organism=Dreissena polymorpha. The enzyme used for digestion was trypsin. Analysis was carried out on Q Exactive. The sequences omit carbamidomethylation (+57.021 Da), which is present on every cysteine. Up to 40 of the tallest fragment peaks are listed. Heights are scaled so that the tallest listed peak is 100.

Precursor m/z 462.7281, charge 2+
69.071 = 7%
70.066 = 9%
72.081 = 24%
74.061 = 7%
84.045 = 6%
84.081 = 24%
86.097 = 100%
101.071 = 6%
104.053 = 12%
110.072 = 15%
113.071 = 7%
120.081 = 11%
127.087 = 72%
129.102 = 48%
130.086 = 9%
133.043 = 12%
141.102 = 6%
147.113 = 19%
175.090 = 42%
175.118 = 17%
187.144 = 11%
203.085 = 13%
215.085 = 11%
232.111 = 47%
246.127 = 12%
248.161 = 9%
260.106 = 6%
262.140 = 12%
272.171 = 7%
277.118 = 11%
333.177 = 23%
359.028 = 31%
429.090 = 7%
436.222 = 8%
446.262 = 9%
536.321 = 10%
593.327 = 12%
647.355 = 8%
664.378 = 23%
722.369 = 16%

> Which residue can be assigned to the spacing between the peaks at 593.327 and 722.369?
A gap of 129.042 fits glutamate (E), residue mass 129.043.

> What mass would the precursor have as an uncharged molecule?
Take the m/z, subtract 1.00728, multiply what remains by 2, and you get 923.442 Da.

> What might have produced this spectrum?
AMEFIADK
Confidence: 99%
Alternative assignments: nothing close

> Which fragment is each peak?
imm. L/I = 86.097 | y1-H2O = 129.102 | a2 = 175.090 | imm. K-NH3 = 84.081 | y3 = 333.177 | y1 = 147.113 | y6 = 722.369 | b2 = 203.085 | imm. M = 104.053 | y5 = 593.327 | y2 = 262.140 | imm. F = 120.081 | y4 = 446.262 | y1-NH3 = 130.086 | imm. E-H2O = 84.045

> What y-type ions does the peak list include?
y1, y2, y3, y4, y5 and y6.